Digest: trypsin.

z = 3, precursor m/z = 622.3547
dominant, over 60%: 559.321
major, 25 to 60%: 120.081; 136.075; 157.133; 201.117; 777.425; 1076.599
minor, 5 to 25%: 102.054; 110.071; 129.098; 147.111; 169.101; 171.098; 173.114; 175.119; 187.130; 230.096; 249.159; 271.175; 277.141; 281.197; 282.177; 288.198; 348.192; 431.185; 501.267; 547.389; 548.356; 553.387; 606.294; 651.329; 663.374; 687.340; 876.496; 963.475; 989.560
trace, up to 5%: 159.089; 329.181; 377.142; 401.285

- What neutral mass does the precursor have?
  Using (m/z − 1.00728) × 3, the mass is 1864.042 Da.

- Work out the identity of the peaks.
  - y1, 175.119
- y2, 288.198
- y3, 401.285
- y4, 548.356
- y5, 663.374
- y6, 777.425
- y9, 1076.599
- b3, 348.192
- b8, 876.496
- b9, 989.560
- y2-17, 271.175
- a2, 157.133
- int. INT, 329.181
- int. NDF, 377.142
- F immonium, 120.081
- Y immonium, 136.075

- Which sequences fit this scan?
  AIYINTLSLVNDFIIR [99%]